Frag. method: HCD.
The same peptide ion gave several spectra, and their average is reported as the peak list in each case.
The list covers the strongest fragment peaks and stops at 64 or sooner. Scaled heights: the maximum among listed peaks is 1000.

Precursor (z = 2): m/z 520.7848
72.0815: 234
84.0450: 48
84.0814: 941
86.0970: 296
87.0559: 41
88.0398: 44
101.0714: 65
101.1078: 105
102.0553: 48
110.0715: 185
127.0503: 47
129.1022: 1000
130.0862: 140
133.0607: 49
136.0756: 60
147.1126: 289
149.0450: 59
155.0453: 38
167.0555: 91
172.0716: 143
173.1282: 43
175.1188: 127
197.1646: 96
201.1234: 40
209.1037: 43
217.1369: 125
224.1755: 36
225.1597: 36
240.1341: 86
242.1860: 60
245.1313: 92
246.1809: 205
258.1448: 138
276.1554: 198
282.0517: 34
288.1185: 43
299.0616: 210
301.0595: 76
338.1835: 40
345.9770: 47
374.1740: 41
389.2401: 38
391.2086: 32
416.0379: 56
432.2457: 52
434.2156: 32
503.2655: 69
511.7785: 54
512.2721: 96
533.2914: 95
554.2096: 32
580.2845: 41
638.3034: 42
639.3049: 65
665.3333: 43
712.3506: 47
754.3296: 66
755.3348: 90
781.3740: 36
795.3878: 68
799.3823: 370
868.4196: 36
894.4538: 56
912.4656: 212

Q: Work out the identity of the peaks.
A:
- 72.08: immonium V
- 84.05: immonium E-H2O
- 84.08: immonium K-NH3
- 86.10: immonium L/I
- 101.11: a1
- 102.06: immonium E
- 129.10: y1-H2O
- 130.09: y1-NH3
- 136.08: immonium Y
- 147.11: y1
- 224.18: b2-H2O
- 225.16: b2-NH3
- 242.19: b2
- 246.18: y2
- 258.14: y5-H2O²⁺
- 288.12: TGE internal
- 432.25: y4
- 511.78: precursor-H2O²⁺
- 512.27: precursor-NH3²⁺
- 533.29: y5
- 712.35: y6
- 781.37: y7-H2O
- 795.39: b7
- 799.38: y7
- 894.45: b8
- 912.47: y8

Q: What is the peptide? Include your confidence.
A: KLSY(+15.99)TGEVK [99%]

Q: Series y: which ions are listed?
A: y1, y2, y4, y5, y6, y7 and y8.

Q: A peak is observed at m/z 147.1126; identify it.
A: m/z 147.1126 is y1: the last residue (K), charge 1+.

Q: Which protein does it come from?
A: Transaldolase B (talB, P0A870), residues 262 to 270.